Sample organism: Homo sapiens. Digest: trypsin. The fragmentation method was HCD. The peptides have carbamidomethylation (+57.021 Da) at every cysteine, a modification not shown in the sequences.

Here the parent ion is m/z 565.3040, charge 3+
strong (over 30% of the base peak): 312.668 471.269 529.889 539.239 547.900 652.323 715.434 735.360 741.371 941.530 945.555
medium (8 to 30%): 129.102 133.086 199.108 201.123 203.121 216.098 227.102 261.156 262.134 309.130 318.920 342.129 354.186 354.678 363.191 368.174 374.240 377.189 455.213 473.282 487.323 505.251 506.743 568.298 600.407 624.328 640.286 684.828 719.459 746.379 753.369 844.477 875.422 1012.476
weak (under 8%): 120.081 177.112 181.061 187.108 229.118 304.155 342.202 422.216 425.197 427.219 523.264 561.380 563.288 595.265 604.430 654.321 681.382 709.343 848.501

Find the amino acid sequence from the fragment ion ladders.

Precursor m/z = 565.3040, charge = 3+, neutral mass = 1692.890 Da.

y ions, from the C-terminus, starting at water plus a proton (19.018):
y2 261.156: +242.138 = a mass that would fit E + L/I, or K + N
y3 374.240: +113.084 = L/I
y4 487.323: +113.083 = L/I
y5 600.407: +113.084 = L/I
y6 715.434: +115.027 = possibly D
y7 844.477: +129.043 = E
y8 941.530: +97.053 = P
Delta (MH+ - last y): 752.37 = an open gap

b series | from N-terminus | start H+ (1.007):
b? 368.174: +367.167 = an open gap
b? 425.197: +57.023 = G
b? 539.239: +114.042 = N
b? 652.323: +113.084 = L/I
b? 753.369: +101.046 = T

The steps fix <367.167>GNLTPE<115.027>LLL<242.138>, where a mass stands for residues that they leave open. I and L are not distinguished.

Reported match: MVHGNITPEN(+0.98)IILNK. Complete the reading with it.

MVH accounts for the 367.167 gap (calc. 367.168).
N(+0.98) accounts for the 115.027 gap (calc. 115.027).
NK accounts for the 242.138 gap (calc. 242.138).
Whole peptide: calculated 1692.887 Da, measured 1692.890.

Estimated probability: 99%
Fragment assignments: b6 at 652.323 | y8 at 941.530 | y8^2 at 471.269 | b5 at 539.239 | y6 at 715.434 | b7-H2O at 735.360 | y4 at 487.323 | b7^2 at 377.189 | b7 at 753.369 | a6 at 624.328 | int PEN(+0.98)I at 455.213 | y2 at 261.156 | b3 at 368.174 | y1-H2O at 129.102 | y3 at 374.240 | int PEN(+0.98)II at 568.298 | y7 at 844.477 | y5 at 600.407 | a2 at 203.121 | int PEN(+0.98) at 342.129 | int HGN at 309.130 | int PEN(+0.98)IIL at 681.382 | int HGNI at 422.216 | b4 at 425.197 | int N(+0.98)II at 342.202